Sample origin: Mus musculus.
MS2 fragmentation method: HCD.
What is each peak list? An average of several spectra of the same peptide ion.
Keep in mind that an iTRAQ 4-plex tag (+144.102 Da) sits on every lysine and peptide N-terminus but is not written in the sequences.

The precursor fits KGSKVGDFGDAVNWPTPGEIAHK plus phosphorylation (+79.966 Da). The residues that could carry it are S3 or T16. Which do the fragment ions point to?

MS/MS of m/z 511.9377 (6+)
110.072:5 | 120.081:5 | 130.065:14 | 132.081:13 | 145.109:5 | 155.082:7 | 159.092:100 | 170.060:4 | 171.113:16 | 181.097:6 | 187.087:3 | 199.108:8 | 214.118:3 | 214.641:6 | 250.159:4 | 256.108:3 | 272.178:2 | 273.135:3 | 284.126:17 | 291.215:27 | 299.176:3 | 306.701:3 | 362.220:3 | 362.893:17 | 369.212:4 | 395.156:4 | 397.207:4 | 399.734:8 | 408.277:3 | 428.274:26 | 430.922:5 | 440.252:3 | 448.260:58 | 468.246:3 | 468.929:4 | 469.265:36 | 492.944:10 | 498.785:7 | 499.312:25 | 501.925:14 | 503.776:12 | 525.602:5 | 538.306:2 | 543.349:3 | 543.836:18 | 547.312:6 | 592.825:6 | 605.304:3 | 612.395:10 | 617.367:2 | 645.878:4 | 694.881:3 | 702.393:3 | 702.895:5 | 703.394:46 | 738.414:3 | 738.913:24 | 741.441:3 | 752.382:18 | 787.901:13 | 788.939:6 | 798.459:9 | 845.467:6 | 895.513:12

The position is S3, as in KGS[Phospho]KVGDFGDAVNWPTPGEIAHK. The evidence from b10+++ at 501.925, b10++ at 752.382 and b11++ at 787.901 fits S3 and not T16.

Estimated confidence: 99%
Ions assigned:
110.072	H immonium
120.081	F immonium
145.109	intact tag
155.082	internal PG
159.092	W immonium
171.113	internal AV
181.097	internal PT-H2O
199.108	internal PT
214.118	internal VN
214.641	y2++
250.159	y3++
272.178	b3-H3PO4++
284.126	internal PGE
291.215	y1
299.176	y7+++
306.701	y4++
362.220	y5-H2O++
397.207	internal PGEI
399.734	y6++
408.277	b4-H3PO4++
428.274	y2
448.260	y7++
468.246	internal PGEIA
498.785	y8++
499.312	y3
501.925	b10+++
525.602	b11+++
538.306	y9-H2O++
543.349	b3-H3PO4
543.836	b7-H3PO4++
547.312	y9++
592.825	b7++
605.304	internal PGEIAH
612.395	y4
617.367	b8-H3PO4++
645.878	b9-H3PO4++
703.394	b10-H3PO4++
738.913	b11-H3PO4++
741.441	y5
752.382	b10++
787.901	b11++
798.459	y6
845.467	b13-H3PO4++
895.513	y7